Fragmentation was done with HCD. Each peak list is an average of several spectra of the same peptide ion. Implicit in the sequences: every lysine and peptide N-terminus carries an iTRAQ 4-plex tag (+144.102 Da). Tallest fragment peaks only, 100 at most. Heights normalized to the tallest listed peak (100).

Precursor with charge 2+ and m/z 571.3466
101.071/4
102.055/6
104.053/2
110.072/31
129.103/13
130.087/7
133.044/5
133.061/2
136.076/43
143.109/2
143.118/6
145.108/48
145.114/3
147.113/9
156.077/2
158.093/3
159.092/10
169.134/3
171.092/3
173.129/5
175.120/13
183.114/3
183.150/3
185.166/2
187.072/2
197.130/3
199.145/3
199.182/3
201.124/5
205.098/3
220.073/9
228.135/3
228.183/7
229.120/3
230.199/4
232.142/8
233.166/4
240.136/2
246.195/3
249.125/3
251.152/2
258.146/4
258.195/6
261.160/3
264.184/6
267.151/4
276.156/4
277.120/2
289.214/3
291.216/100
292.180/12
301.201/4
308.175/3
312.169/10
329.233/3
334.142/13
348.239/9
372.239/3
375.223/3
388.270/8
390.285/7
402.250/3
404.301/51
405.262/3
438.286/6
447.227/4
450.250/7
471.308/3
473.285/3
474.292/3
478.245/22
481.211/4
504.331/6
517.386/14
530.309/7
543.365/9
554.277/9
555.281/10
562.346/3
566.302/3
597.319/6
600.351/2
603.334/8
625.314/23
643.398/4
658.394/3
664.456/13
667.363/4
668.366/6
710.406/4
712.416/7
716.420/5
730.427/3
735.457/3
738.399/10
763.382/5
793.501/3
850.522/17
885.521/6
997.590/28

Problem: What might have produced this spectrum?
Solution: FGEFILK
Confidence: very strong

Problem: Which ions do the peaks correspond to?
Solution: {"102.055": "Imm-E", "145.108": "tag ion", "264.184": "a1", "291.216": "y1", "292.180": "b1", "334.142": "int. GEF", "404.301": "y2", "447.227": "int. GEFI", "450.250": "a3", "478.245": "b3", "517.386": "y3", "562.346": "precursor-18(2+)", "597.319": "a4", "625.314": "b4", "664.456": "y4", "710.406": "a5", "738.399": "b5", "793.501": "y5", "850.522": "y6"}

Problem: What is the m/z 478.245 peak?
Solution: m/z 478.245 corresponds to b3, i.e. the first 3 residues (FGE), charge 1+.

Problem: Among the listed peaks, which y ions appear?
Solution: y1, y2, y3, y4, y5 and y6.

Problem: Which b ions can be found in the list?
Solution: b1, b3, b4 and b5.